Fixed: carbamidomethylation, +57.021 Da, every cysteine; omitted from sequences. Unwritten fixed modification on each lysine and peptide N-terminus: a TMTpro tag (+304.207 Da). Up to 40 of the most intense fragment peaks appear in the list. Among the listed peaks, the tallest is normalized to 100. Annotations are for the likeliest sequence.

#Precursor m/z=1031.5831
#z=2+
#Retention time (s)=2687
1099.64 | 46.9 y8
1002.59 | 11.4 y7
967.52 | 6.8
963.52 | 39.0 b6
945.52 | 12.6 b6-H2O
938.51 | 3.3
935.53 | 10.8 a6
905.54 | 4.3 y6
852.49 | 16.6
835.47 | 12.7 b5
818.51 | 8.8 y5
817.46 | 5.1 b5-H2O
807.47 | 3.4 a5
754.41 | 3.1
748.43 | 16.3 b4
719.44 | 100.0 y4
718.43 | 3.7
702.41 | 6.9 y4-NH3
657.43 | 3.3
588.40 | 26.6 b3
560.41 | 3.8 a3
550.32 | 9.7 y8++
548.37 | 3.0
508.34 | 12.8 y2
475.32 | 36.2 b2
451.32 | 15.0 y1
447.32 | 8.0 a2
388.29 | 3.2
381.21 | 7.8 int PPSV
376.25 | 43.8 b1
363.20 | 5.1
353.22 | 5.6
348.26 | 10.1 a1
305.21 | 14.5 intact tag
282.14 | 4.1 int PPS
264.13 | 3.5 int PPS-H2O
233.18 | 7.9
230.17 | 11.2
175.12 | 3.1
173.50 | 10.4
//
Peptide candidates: {"AVLCSQPPSVPNGK": "99%"}
Formula: C78[13C]14H154N20[15N]4O26S | Precursor mass error: -1.0 ppm | Intensity explained: 85% | Bonds covered: 12 of 13 | Protein's organism: Rattus norvegicus | Precursor neutral mass: 2061.152 Da

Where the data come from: Sample origin: Rattus norvegicus. Conditions of this sample: material: whole brain. Protease: trypsin. The fragmentation method was HCD, and the measurements were made on Orbitrap Fusion.